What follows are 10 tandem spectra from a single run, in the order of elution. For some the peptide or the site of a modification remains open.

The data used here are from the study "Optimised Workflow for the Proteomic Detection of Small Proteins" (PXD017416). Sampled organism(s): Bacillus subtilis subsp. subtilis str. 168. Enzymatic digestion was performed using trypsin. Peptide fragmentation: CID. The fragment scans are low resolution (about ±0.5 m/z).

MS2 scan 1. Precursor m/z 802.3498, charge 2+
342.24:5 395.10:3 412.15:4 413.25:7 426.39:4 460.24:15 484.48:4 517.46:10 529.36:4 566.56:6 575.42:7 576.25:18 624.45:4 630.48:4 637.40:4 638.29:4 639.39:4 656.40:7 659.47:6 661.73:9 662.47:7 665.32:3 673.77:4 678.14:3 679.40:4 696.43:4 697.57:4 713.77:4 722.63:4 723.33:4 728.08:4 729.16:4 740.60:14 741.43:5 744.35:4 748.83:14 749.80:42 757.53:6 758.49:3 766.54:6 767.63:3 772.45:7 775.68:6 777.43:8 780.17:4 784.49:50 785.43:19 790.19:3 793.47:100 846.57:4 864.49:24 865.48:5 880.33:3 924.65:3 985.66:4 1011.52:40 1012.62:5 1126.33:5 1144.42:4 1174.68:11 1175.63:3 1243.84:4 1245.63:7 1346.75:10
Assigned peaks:
m/z 793.47: precursor-H2O++
m/z 1011.52: y(9)+
m/z 864.49: y(8)+
m/z 576.25: b(5)-NH3+
m/z 460.24: y(4)+
m/z 740.60: b(6)+
m/z 1174.68: y(10)+
m/z 1346.75: y(12)+
m/z 777.43: y(7)+
m/z 662.47: y(6)+
m/z 1245.63: y(11)+
m/z 413.25: b(4)-NH3+
m/z 741.43: b(6)+ iso1
m/z 342.24: b(3)-NH3+
m/z 865.48: y(8)+ iso1
m/z 723.33: b(6)-NH3+
m/z 846.57: y(8)-H2O+
m/z 1175.63: y(10)+ iso1
Top hit: QETAYFSDSN(deam)GQQK - almost certain
Modifications: deamidation on N10
Elemental formula: C67H98N18O28
Theoretical neutral mass: 1602.6798 Da
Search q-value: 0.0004
Source protein: Heme-based aerotactic transducer HemAT (hemAT, O07621)
Location: 9-22
Organism: Bacillus subtilis

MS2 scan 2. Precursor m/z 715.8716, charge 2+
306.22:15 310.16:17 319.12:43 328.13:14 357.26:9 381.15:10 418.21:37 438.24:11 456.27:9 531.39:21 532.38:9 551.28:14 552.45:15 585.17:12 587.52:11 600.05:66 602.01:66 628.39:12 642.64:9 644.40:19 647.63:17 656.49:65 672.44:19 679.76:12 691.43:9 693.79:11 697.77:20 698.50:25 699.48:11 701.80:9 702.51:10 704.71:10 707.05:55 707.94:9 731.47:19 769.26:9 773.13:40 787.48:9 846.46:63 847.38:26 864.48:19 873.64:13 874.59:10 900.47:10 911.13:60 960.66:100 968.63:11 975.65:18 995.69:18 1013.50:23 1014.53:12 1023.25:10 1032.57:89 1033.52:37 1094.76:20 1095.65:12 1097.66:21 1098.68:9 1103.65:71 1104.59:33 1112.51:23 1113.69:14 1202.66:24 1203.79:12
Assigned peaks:
m/z 1032.57: y(10)+
m/z 1103.65: y(11)+
m/z 602.01: y(12)++
m/z 846.46: y(8)+
m/z 707.05: precursor-H2O++
m/z 319.12: y(3)+
m/z 1033.52: y(10)+ iso1
m/z 418.21: y(4)+
m/z 1104.59: y(11)+ iso1
m/z 847.38: y(8)+ iso1
m/z 1202.66: y(12)+
m/z 1013.50: b(10)+
m/z 1112.51: b(11)+
m/z 531.39: y(5)+
m/z 644.40: y(6)+
m/z 731.47: y(7)+
m/z 975.65: y(9)+
m/z 310.16: b(3)-H2O+
m/z 552.45: y(11)++
m/z 1113.69: b(11)+ iso1
m/z 328.13: b(3)+
m/z 585.17: b(6)+
m/z 1203.79: y(12)+ iso1
m/z 438.24: b(5)-H2O+
m/z 381.15: b(4)-H2O+
m/z 900.47: b(9)+
m/z 456.27: b(5)+
m/z 532.38: y(5)+ iso1
m/z 769.26: b(8)-H2O+
m/z 787.48: b(8)+
Top hit: EVVAGEDSLIVN(deam)GK - highly likely
Modifications: deamidation on N12
Elemental formula: C61H103N15O24
Theoretical neutral mass: 1429.7300 Da
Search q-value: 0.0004
Source protein: Glyceraldehyde-3-phosphate dehydrogenase 2 (gapB, O34425)
Location: 57-70
Organism: Bacillus subtilis

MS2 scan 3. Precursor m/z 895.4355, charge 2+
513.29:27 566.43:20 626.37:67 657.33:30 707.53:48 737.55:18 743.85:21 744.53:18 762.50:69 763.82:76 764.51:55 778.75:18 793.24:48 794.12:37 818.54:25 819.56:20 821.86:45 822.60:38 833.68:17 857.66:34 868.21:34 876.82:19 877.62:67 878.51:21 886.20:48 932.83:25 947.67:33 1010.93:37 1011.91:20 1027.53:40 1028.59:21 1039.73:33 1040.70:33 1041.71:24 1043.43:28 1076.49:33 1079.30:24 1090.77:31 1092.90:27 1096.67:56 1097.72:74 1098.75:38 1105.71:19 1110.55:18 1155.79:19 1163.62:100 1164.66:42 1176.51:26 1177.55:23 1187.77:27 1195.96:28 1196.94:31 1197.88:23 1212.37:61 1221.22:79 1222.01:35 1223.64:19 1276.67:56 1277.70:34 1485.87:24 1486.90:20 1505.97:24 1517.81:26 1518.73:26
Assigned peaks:
m/z 1163.62: y(10)+
m/z 762.50: y(6)+
m/z 626.37: b(5)+
m/z 1276.67: y(11)+
m/z 707.53: y(12)++
m/z 886.20: precursor-H2O++
m/z 1164.66: y(10)+ iso1
m/z 1027.53: b(9)+
m/z 1277.70: y(11)+ iso1
m/z 1076.49: y(9)+
m/z 947.67: y(8)+
m/z 513.29: b(4)+
m/z 1485.87: b(13)+
m/z 1028.59: b(9)+ iso1
m/z 566.43: y(4)+
m/z 1486.90: b(13)+ iso1
m/z 1223.64: b(11)+
Top hit: FDIHLSENAPVFDER at M+1 - almost certain
Modifications: none
Elemental formula: C80H117N21O26
Theoretical neutral mass: 1787.8479 Da
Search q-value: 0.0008
Source protein: SPbeta prophage-derived uncharacterized protein YopJ (yopJ, O31928)
Location: 56-70
Organism: Bacillus subtilis

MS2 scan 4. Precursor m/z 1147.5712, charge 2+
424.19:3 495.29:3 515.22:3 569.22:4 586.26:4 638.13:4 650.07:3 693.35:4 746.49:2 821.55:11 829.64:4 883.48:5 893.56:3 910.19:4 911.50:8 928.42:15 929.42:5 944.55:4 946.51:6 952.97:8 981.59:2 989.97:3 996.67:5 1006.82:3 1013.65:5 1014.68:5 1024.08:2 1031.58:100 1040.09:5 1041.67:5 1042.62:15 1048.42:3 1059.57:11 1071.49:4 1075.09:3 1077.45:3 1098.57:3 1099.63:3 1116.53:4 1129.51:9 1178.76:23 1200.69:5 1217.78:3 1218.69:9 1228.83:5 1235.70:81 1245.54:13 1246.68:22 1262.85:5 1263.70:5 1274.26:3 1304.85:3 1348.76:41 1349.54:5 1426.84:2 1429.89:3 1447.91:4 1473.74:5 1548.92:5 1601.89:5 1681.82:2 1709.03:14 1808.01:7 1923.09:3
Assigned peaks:
m/z 1031.58: y(10)+
m/z 1235.70: y(12)+
m/z 1348.76: y(13)+
m/z 1178.76: y(11)+
m/z 1246.68: b(12)-NH3+
m/z 928.42: b(9)-H2O+
m/z 1042.62: b(10)-NH3+
m/z 1709.03: y(16)+
m/z 1245.54: b(12)-H2O+
m/z 821.55: y(8)+
m/z 1059.57: b(10)+
m/z 1218.69: y(12)-NH3+
m/z 1808.01: y(17)+
m/z 946.51: b(9)+
m/z 1263.70: b(12)+
m/z 1601.89: b(16)+
m/z 1041.67: b(10)-H2O+
m/z 1013.65: y(10)-H2O+
m/z 1473.74: b(14)+
m/z 929.42: b(9)-H2O+ iso1
m/z 1548.92: y(15)+
m/z 1040.09: y(20)++
m/z 586.26: b(6)+
m/z 1447.91: y(14)+
m/z 1116.53: b(11)+
m/z 693.35: y(6)+
m/z 1098.57: b(11)-H2O+
m/z 1923.09: y(18)+
m/z 1217.78: y(12)-H2O+
m/z 1429.89: y(14)-H2O+
Top hit: (cam)-GTGVDVC(cam)TVIGFPLGANTTETK - less likely; or GTGVD(cam)VC(cam)TVIGFPLGANTTETK - less likely
Positional isomers that this scan does not fully resolve.

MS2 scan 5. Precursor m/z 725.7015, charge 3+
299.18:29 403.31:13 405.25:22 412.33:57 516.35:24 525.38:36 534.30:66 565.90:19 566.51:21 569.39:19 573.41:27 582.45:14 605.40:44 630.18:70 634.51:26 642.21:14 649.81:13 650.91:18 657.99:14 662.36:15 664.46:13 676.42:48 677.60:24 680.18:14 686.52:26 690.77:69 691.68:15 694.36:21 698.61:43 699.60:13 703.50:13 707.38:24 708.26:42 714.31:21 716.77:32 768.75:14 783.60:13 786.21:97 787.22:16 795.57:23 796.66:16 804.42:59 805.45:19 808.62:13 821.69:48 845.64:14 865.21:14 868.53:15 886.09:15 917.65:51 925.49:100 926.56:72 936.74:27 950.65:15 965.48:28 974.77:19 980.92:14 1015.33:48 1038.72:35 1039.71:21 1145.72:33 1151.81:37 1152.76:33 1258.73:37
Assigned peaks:
m/z 786.21: b(14)++
m/z 630.18: b(11)++
m/z 534.30: y(4)+
m/z 804.42: y(7)+
m/z 917.65: y(8)+ or y(16)++
m/z 1015.33: b(18)++
m/z 821.69: b(15)++
m/z 676.42: y(6)+
m/z 605.40: y(5)+
m/z 1258.73: b(11)+
m/z 1145.72: b(10)+
m/z 573.41: b(10)++
m/z 686.52: b(12)++
m/z 677.60: y(6)+ iso1
m/z 405.25: y(3)+
m/z 569.39: b(5)+
m/z 974.77: y(17)++
m/z 805.45: y(7)+ iso1
m/z 950.65: b(17)++
m/z 886.09: b(16)++
m/z 845.64: b(7)+
Top hit: NLNNLEFTQAILQAAEEEK - almost certain
Modifications: none
Elemental formula: C94H151N25O34
Theoretical neutral mass: 2174.0855 Da
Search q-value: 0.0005
Source protein: Probable fructose-bisphosphate aldolase (fbaA, P13243)
Location: 24-42
Organism: Bacillus subtilis

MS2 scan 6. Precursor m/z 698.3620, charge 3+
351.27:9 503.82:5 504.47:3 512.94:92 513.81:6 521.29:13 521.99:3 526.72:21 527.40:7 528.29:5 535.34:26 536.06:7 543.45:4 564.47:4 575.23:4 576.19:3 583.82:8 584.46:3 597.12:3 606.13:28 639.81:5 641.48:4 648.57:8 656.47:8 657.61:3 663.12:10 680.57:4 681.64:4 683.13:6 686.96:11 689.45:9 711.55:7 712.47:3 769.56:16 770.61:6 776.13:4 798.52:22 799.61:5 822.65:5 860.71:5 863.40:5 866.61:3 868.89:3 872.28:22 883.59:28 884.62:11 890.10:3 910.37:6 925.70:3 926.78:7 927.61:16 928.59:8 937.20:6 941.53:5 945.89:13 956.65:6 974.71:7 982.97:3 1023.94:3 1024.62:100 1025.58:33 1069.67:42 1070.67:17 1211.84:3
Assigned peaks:
m/z 1024.62: y(9)+
m/z 512.94: y(9)++
m/z 1069.67: b(9)+
m/z 1025.58: y(9)+ iso1
m/z 883.59: b(8)+
m/z 606.13: y(10)++
m/z 535.34: b(9)++
m/z 872.28: b(15)++
m/z 798.52: y(7)+
m/z 1070.67: b(9)+ iso1
m/z 769.56: b(7)+
m/z 927.61: y(8)+
m/z 945.89: b(16)++
m/z 884.62: b(8)+ iso1
m/z 663.12: y(11)++
m/z 351.27: y(3)+
m/z 928.59: y(8)+ iso1
m/z 648.57: b(11)++
m/z 656.47: b(6)+
m/z 711.55: y(6)+
m/z 926.78: y(16)++
m/z 770.61: b(7)+ iso1
m/z 822.65: b(14)++
m/z 799.61: y(7)+ iso1
m/z 564.47: y(5)+
m/z 776.13: y(13)++
m/z 543.45: b(5)+
m/z 712.47: y(6)+ iso1
m/z 657.61: b(6)+ iso1
m/z 866.61: b(8)-NH3+
Top hit: KLN(deam)GELINWPESFNVFGK - highly likely
Modifications: deamidation on N3
Elemental formula: C98H145N23O28
Theoretical neutral mass: 2092.0629 Da
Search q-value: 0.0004
Source protein: 2-oxoglutarate dehydrogenase E1 component (odhA, P23129)
Location: 560-577
Organism: Bacillus subtilis

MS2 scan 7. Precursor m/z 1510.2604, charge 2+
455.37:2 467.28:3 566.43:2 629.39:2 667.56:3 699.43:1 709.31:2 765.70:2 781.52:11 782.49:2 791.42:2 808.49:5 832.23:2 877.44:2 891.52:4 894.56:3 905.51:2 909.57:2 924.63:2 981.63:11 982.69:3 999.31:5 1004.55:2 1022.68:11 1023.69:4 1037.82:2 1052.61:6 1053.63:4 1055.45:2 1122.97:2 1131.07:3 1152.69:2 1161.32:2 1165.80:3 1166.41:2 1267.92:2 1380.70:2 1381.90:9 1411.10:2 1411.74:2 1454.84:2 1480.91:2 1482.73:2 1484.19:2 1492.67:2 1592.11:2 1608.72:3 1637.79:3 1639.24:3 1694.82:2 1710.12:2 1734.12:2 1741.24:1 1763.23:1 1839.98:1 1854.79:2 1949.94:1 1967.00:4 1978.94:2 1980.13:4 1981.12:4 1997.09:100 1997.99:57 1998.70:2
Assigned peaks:
m/z 1997.09: y(17)+
m/z 1997.99: y(17)+ iso1
m/z 981.63: y(8)+
m/z 781.52: y(6)+
m/z 1022.68: b(11)+
m/z 1381.90: y(12)+
m/z 1052.61: y(9)+
m/z 999.31: y(17)++
m/z 1053.63: y(9)+ iso1
m/z 1980.13: y(17)-NH3+
m/z 1981.12: y(17)-NH3+ iso1
m/z 1023.69: b(11)+ iso1
m/z 891.52: b(10)-H2O+
m/z 1967.00: b(19)+
m/z 1165.80: y(10)+
m/z 1637.79: b(16)+
m/z 982.69: y(8)+ iso1
m/z 467.28: b(6)-H2O+
m/z 667.56: y(5)+
m/z 894.56: y(7)+
m/z 1480.91: y(13)+
m/z 1592.11: y(14)-NH3+
m/z 1267.92: y(22)++
m/z 782.49: y(6)+ iso1
Top hit: SVAGAVVDPLLPC(cam)MQVSELASLNNNTYR at M+1 - almost certain
Modifications: carbamidomethylation on C13
Elemental formula: C129H212N36O43S2
Theoretical neutral mass: 3017.4950 Da
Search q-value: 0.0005
Source protein: NAD kinase 2 (nadK2, O34934)
Location: 169-196
Organism: Bacillus subtilis

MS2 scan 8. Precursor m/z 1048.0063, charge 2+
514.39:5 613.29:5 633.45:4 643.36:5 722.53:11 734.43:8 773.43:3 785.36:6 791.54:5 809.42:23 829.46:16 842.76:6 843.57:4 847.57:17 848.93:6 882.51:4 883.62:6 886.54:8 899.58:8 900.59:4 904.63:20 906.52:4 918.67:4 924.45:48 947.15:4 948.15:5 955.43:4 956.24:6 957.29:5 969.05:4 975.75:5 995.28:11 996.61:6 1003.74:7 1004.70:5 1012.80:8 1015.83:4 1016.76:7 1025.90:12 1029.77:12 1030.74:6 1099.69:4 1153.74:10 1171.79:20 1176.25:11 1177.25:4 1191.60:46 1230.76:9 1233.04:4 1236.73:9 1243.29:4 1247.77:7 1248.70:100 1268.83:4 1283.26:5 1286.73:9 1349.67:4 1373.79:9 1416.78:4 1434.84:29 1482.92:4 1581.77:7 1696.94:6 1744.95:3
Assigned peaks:
m/z 1248.70: y(12)+
m/z 924.45: y(8)+
m/z 1191.60: y(11)+
m/z 1434.84: y(13)+
m/z 809.42: y(7)+
m/z 1171.79: b(11)+
m/z 904.63: b(8)+
m/z 847.57: b(7)+
m/z 829.46: b(7)-H2O+
m/z 722.53: y(6)+
m/z 1153.74: b(11)-H2O+
m/z 1230.76: y(12)-H2O+
m/z 1373.79: b(13)+
m/z 1286.73: b(12)+
m/z 1012.80: y(18)++
m/z 886.54: b(8)-H2O+
m/z 899.58: y(16)++
m/z 1581.77: y(14)+
m/z 1696.94: y(15)+
m/z 956.24: y(17)++
m/z 643.36: b(6)-H2O+
m/z 514.39: b(5)+
m/z 1268.83: b(12)-H2O+
m/z 1416.78: y(13)-H2O+
m/z 906.52: y(8)-H2O+
m/z 633.45: a(6)+
Top hit: ALLTDFWGPGLN(deam)SGPYEEK - almost certain
Modifications: deamidation on N12
Elemental formula: C97H139N21O31
Theoretical neutral mass: 2093.9946 Da
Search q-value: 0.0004
Source protein: Isochorismatase (dhbB, P45743)
Location: 89-107
Organism: Bacillus subtilis

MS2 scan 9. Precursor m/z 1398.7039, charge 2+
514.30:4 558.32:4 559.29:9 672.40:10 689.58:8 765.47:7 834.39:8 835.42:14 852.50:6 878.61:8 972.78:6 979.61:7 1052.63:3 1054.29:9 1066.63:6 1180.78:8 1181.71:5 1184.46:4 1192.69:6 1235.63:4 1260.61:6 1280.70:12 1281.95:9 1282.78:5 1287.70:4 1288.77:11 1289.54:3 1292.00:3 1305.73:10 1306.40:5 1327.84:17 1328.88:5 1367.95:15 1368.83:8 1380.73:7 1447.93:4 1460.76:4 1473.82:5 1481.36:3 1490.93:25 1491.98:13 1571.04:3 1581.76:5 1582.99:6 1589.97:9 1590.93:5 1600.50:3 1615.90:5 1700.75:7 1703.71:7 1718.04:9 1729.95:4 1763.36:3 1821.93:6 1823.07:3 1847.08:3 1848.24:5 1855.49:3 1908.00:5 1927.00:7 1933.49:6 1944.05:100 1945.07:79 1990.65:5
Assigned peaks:
m/z 1944.05: y(17)+
m/z 1945.07: y(17)+ iso1
m/z 1490.93: y(13)+
m/z 1327.84: y(12)+
m/z 835.42: b(7)-NH3+
m/z 1491.98: y(13)+ iso1
m/z 1288.77: b(11)-NH3+
m/z 672.40: b(6)-NH3+
m/z 1305.73: b(11)+
m/z 1054.29: y(18)++
m/z 1589.97: y(14)+
m/z 559.29: b(5)-NH3+
m/z 1718.04: y(15)+
m/z 1180.78: y(11)+
m/z 878.61: y(8)+
m/z 689.58: b(6)+
m/z 1927.00: y(17)-NH3+
m/z 765.47: y(7)+
m/z 979.61: y(9)+
m/z 852.50: b(7)+
m/z 972.78: y(17)++
m/z 1066.63: y(10)+
m/z 1181.71: y(11)+ iso1
m/z 1615.90: b(13)+
m/z 1328.88: y(12)+ iso1
m/z 1473.82: y(13)-NH3+
m/z 1590.93: y(14)+ iso1
m/z 1287.70: b(11)-H2O+
m/z 1729.95: b(14)+
m/z 558.32: b(5)-H2O+
m/z 1847.08: y(16)+
Top hit: QGNIYIYPEQVYFNSTLYGDLGLK at M+1 - almost certain
Modifications: none
Elemental formula: C131H191N29O39
Theoretical neutral mass: 2794.3854 Da
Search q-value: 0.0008
Source protein: Iron-uptake system-binding protein (feuA, P40409)
Location: 200-223
Organism: Bacillus subtilis

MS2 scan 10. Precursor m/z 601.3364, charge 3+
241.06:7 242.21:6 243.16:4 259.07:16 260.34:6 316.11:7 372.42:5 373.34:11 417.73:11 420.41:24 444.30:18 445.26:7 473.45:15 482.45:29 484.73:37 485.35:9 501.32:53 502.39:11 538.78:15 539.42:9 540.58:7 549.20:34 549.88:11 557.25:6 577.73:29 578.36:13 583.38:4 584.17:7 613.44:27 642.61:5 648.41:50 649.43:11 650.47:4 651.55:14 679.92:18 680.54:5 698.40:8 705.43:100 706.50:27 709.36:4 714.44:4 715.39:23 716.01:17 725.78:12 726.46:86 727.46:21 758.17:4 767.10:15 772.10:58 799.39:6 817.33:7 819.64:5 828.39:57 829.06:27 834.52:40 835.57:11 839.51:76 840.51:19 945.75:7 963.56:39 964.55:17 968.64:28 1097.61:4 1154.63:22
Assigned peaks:
m/z 705.43: y(7)+
m/z 726.46: b(6)+
m/z 839.51: b(7)+
m/z 772.10: b(14)++
m/z 828.39: b(15)++
m/z 501.32: y(5)+
m/z 648.41: y(6)+
m/z 834.52: y(8)+
m/z 963.56: y(9)+
m/z 484.73: b(8)++
m/z 549.20: b(9)++
m/z 482.45: y(9)++
m/z 577.73: b(10)++
m/z 968.64: b(8)+
m/z 613.44: b(5)+
m/z 706.50: y(7)+ iso1
m/z 420.41: b(7)++
m/z 715.39: b(13)++
m/z 1154.63: b(10)+
m/z 727.46: b(6)+ iso1
m/z 840.51: b(7)+ iso1
m/z 444.30: y(4)+
m/z 679.92: b(12)++
m/z 964.55: y(9)+ iso1
m/z 473.45: y(9)-H2O++
m/z 767.10: y(14)++
m/z 538.78: y(10)++
m/z 651.55: b(11)++
m/z 649.43: y(6)+ iso1
m/z 373.34: y(3)+
m/z 835.57: y(8)+ iso1
m/z 502.39: y(5)+ iso1
m/z 417.73: y(8)++
m/z 698.40: a(6)+
m/z 445.26: y(4)+ iso1
m/z 260.34: y(2)+
m/z 819.64: b(15)-H2O++
m/z 1097.61: b(9)+
Top hit: (cam)-IVLDDLIEEGFGALIK - about even